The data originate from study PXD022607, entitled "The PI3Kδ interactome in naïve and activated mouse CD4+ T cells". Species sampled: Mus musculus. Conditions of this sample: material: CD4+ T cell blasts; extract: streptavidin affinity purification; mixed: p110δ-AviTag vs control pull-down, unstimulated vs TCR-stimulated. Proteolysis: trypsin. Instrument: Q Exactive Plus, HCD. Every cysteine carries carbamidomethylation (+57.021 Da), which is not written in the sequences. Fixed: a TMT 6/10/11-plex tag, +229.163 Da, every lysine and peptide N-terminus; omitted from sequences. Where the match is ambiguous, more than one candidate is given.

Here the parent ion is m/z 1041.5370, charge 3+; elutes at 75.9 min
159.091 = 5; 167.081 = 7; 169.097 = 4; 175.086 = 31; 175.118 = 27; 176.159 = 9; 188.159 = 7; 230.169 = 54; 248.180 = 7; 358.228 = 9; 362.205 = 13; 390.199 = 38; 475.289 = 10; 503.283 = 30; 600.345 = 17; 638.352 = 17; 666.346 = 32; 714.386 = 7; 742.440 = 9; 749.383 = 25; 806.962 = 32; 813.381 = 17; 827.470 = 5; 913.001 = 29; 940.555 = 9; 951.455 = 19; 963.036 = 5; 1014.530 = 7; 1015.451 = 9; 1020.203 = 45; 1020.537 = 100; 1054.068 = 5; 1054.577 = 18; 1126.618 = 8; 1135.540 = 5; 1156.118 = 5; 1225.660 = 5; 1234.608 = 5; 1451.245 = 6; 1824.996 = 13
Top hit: CLYM[+15.9949]W[+15.9949]PSVPDEKGELLNPAGTVR
Estimated confidence: 0.90
Modified residues: oxidation on M4 and oxidation on W5
Calculated monoisotopic mass: 3121.5982 Da
Precursor error: -2.9 ppm
Intensity explained: 86%
Backbone bonds with an ion: 14 of 22
Order taken from the database: P6-V8, P9-D10, G13-E14, P18-V22
What each peak is: imm(W) 159.091 | int PA 169.097 | y1+ 175.118 | tag ion 230.169 | a1+ 362.205 | b1+ 390.199 | a2+ 475.289 | b2+ 503.283 | y6+ 600.345 | a3+ 638.352 | b3+ 666.346 | y7+ 714.386 | y12++ 742.440 | b4-CH4SO+ 749.383 | y13++ 806.962 | b4+ 813.381 | y8+ 827.470 | y15++ 913.001 | y9+ 940.555 | b5-CH4SO+ 951.455 | b5+ 1015.451 | prec-CH4SO+++ 1020.203 | prec-CH4SO+++ 13C 1020.537 | y18++ 1054.577 | y11+ 1126.618 | b7-CH4SO+ 1135.540 | b8-CH4SO+ 1234.608 | y15+ 1824.996